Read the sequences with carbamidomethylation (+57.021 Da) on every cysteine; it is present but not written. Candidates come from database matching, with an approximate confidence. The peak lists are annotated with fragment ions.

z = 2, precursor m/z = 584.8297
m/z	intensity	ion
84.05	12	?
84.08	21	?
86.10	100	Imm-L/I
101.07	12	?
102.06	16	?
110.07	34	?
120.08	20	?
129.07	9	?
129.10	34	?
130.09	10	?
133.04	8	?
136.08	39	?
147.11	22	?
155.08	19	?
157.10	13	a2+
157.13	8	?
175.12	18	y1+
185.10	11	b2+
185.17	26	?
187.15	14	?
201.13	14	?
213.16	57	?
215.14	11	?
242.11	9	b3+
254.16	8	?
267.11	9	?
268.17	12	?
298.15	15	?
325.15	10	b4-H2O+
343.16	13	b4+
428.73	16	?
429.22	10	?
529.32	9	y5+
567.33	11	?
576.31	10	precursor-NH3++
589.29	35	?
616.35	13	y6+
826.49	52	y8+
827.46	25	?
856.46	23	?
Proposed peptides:
- SPGTPLSPGSLR (0.65)

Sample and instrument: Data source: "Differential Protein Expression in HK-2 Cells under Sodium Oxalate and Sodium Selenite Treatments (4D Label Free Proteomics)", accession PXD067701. Derived from Homo sapiens. Conditions of this sample: strain: HK-2; material: cells. The proteins had been digested by trypsin. Spectra were acquired by HCD fragmentation; the instrument was Q Exactive.